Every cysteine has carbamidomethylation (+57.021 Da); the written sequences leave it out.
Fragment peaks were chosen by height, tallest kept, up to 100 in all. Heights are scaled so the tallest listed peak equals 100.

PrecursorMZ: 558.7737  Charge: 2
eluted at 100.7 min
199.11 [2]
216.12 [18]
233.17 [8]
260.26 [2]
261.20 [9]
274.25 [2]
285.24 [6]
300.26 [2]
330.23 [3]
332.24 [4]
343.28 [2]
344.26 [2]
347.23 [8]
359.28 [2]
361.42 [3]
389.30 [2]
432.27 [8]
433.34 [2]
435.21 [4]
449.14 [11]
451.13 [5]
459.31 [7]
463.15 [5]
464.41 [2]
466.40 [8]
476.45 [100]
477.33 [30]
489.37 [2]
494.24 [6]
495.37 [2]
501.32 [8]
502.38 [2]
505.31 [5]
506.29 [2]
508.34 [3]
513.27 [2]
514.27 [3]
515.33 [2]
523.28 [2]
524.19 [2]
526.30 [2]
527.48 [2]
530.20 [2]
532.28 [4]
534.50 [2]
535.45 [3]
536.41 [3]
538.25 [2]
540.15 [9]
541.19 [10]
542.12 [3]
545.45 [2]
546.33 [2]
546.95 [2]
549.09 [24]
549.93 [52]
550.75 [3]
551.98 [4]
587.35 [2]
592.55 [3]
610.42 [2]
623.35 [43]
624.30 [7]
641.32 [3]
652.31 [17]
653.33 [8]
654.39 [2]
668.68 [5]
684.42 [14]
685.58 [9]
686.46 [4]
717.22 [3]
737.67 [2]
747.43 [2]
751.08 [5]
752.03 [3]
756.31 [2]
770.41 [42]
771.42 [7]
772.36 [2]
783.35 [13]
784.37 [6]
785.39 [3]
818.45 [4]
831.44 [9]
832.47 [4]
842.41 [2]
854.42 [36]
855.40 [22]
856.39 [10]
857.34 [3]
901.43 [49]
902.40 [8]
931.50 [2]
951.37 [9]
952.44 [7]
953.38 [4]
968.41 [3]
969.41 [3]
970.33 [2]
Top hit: TNMFFDTIK [very strong, 99%]
Chemical formula: C51H77N11O15S
Error: +0.6 ppm
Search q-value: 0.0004
Protein: glycine dehydrogenase (aminomethyl-transferring) (CGI_10021361, K1RG52)
Position in protein: 447-455
Protein's organism: Magallana gigas
Residues whose order the peaks leave open: T1-N2, T7-K9
Matched peaks:
476.45  y4
623.35  y5
770.41  y6
901.43  y7
216.12  b2
347.23  b3
494.24  b4
641.32  b5
756.31  b6
199.11  b2-NH3
549.93  p-H2O(2+)
477.33  y4 iso1
495.37  b4 iso1
771.42  y6 iso1
902.40  y7 iso1

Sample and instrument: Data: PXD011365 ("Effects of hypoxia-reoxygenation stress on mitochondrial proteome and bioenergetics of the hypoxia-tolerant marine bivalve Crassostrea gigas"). The sample was sourced from Magallana gigas. Experimental condition: material: gill mitochondria; extract: phosphoprotein-enriched mitochondrial proteins. Digestion enzyme: trypsin. Frag. method: CID. Fragment m/z values are accurate only to about 0.5.